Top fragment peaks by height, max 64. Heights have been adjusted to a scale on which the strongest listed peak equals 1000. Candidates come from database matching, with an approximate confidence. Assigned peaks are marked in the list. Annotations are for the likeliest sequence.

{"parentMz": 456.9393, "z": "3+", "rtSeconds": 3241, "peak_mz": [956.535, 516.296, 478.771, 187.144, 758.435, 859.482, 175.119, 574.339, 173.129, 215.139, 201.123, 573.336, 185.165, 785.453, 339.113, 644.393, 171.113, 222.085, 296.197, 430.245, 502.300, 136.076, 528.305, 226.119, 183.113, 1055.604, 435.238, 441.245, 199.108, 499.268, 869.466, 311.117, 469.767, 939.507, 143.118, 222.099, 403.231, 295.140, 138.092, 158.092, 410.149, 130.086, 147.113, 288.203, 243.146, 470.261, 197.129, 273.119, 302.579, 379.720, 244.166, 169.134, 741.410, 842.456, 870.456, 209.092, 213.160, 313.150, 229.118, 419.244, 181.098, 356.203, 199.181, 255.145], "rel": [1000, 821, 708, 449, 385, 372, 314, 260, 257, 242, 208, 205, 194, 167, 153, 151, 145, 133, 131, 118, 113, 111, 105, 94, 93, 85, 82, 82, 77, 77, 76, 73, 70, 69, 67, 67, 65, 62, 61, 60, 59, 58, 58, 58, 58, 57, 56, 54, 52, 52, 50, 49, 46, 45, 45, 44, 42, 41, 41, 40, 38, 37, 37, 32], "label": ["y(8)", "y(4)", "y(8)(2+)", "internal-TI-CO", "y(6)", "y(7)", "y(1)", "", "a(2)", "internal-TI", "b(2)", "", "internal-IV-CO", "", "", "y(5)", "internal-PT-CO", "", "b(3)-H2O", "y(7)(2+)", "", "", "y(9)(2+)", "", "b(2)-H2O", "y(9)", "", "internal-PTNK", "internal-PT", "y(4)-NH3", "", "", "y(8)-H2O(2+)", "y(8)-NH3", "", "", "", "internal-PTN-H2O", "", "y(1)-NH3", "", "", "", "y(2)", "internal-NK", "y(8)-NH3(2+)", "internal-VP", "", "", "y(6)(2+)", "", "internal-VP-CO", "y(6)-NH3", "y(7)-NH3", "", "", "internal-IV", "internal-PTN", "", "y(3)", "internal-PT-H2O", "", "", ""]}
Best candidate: VTIVPTNKPMIR (confidence 0.99)
Modified residues: none; Elemental formula: C61H109N17O16S; Calculated monoisotopic mass: 1367.7959 Da; Error: +0.1 ppm; Share of listed intensity explained: 75%; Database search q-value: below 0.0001; Organism: Cajanus cajan; Observed mass: 1367.796 Da; Order not fixed by the main ion series: V1-T2

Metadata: Sample species: Cajanus cajan. Sample conditions: material: leaf. Digestion was done with trypsin. Measurements were performed with Q Exactive HF as the instrument.